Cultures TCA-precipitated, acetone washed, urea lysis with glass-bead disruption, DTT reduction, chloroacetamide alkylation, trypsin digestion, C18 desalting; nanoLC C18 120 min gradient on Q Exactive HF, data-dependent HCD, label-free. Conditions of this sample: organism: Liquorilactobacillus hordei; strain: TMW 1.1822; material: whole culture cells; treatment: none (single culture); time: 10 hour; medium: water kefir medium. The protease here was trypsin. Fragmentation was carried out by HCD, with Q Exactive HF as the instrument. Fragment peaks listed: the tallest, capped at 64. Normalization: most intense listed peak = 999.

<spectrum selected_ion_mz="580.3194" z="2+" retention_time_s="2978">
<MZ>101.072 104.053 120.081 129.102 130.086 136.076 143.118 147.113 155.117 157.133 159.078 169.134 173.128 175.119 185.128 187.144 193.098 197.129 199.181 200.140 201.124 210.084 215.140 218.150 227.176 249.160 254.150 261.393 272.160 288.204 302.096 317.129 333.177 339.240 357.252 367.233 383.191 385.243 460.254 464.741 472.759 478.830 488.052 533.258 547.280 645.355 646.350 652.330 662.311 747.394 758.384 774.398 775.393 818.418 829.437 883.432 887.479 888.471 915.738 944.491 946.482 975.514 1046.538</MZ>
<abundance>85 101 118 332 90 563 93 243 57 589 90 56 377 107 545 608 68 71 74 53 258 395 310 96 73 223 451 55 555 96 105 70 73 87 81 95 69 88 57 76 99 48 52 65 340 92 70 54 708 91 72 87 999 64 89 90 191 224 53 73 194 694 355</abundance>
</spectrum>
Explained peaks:
- y(1), 147.113
- y(2), 218.150
- y(5), 460.254
- y(6), 547.280
- y(7), 662.311
- y(8), 775.393
- y(9), 888.471
- y(10), 975.514
- y(11), 1046.538
- b(2), 185.128
- b(3), 272.160
- b(4), 385.243
- y(1)-H2O, 129.102
- y(1)-NH3, 130.086
- y(2)-H2O, 200.140
- y(2)-NH3, 201.124
- b(3)-H2O, 254.150
- b(4)-H2O, 367.233
- a(2), 157.133
- internal AS, 159.078
- internal II-CO, 199.181
- internal II, 227.176
- imm Q, 101.072
What it could be: {"IASIIDSGGQAK": "near certain, 99%"}
Chemical formula: C49H86N14O18; Theoretical neutral mass: 1158.6245 Da; Share of listed intensity explained: 57%; Bonds covered: 9 of 11; Protein: RNA-binding protein (BSQ49_00020, A0A3Q8CRV4); Protein positions: 20-31; Organism: Liquorilactobacillus hordei; Observed mass: 1158.624 Da; Stretches of unproven order: G8-Q10